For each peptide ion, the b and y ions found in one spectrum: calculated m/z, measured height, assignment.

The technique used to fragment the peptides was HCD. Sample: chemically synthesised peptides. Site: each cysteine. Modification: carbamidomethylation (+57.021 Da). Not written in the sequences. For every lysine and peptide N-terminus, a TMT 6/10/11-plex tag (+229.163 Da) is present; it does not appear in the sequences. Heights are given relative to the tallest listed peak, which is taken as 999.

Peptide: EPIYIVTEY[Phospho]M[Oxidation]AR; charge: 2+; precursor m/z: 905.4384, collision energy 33
(175.12, 120)[y1] (246.16, 30)[y2] (359.21, 999)[b1] (456.27, 60)[b2] (569.35, 140)[b3] (636.22, 30)[y4] (732.41, 140)[b4] (845.50, 140)[b5] (866.31, 30)[y6] (944.57, 100)[b6]
(965.38, 60)[y7] (1045.61, 30)[b7] (1078.46, 20)[y8] (1174.66, 20)[b8] (1241.53, 30)[y9] (1417.69, 10)[b9] (1451.66, 90)[y11] (1635.76, 10)[b11]

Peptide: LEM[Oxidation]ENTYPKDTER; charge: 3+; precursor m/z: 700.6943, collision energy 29
(405.21, 999)[y3] (487.78, 200)[y6^2+] (676.85, 400)[y9^2+] (848.44, 599)[b10^2+] (963.47, 200)[b6]

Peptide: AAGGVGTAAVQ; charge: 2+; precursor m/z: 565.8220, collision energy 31
(147.08, 725)[y1] (246.14, 387)[y2] (301.21, 16)[b1] (317.18, 32)[y3] (486.29, 64)[b4] (585.36, 193)[b5] (642.38, 145)[b6] (743.42, 210)[b7] (814.46, 370)[b8] (885.50, 999)[b9]
(984.57, 370)[b10]

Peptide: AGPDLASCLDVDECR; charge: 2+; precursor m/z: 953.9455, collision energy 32
(175.12, 609)[y1] (301.21, 370)[b1] (335.15, 420)[y2] (358.23, 250)[b2] (455.28, 10)[b3] (464.19, 799)[y3] (570.31, 999)[b4] (579.22, 60)[y4] (678.29, 729)[y5] (683.39, 200)[b5]
(754.43, 240)[b6] (775.33, 10)[y13^2+] (793.31, 90)[y6] (803.85, 20)[y14^2+] (841.46, 100)[b7] (906.40, 60)[y7] (1001.49, 100)[b8] (1066.43, 60)[y8] (1114.58, 70)[b9] (1153.46, 180)[y9]
(1224.50, 170)[y10] (1229.60, 480)[b10] (1328.67, 80)[b11] (1337.58, 529)[y11] (1443.70, 290)[b12] (1452.61, 30)[y12] (1549.66, 90)[y13] (1572.74, 110)[b13] (1606.68, 190)[y14] (1732.77, 80)[b14]

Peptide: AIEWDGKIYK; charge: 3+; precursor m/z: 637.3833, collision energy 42
(301.21, 999)[b1] (376.28, 859)[y1] (414.29, 490)[b2] (505.34, 30)[y4^2+] (533.85, 729)[y5^2+] (539.34, 639)[y2] (543.33, 589)[b3] (591.37, 90)[y6^2+] (629.86, 180)[b7^2+] (652.42, 290)[y3]
(684.41, 90)[y7^2+] (686.41, 70)[b8^2+] (729.41, 110)[b4] (748.93, 90)[y8^2+] (805.47, 90)[y9^2+] (844.44, 470)[b5] (901.46, 70)[b6] (1066.70, 40)[y5]